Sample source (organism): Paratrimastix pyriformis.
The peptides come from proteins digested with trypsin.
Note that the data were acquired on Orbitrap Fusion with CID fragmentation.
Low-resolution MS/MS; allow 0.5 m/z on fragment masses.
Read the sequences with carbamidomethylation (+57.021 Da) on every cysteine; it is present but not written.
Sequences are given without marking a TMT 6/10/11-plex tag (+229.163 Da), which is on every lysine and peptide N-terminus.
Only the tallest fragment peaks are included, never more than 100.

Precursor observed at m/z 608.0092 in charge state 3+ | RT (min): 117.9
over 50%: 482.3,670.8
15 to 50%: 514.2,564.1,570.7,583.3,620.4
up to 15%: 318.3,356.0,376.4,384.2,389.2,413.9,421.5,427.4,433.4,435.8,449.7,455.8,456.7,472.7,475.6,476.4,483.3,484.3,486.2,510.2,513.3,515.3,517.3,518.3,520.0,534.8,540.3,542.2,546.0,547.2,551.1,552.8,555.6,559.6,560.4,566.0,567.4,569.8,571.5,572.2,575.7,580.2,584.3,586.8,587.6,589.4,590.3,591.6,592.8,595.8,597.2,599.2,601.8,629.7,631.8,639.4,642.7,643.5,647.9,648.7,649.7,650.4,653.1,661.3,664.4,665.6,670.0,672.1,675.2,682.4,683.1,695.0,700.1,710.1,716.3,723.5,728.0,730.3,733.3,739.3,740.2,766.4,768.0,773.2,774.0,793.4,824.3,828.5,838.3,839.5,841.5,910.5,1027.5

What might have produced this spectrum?
GSPAPAMADLVTPPLR (confidence 0.99)

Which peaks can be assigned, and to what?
{"b8(2+)": 456.7, "y4": 482.3, "y4+i": 483.3, "b9(2+) or a4": 514.2, "b4": 542.2, "b10(2+)": 570.7, "y5": 583.3, "y5+i": 584.3, "b11(2+)": 620.4, "b12(2+)": 670.8, "y6": 682.4, "y8": 910.5, "b9": 1027.5}

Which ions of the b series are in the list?
b4, b8, b9, b10, b11 and b12.

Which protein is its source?
VPS13-like middle region domain-containing protein (PAPYR_8520, A0ABQ8UDX8), residues 1006 to 1021.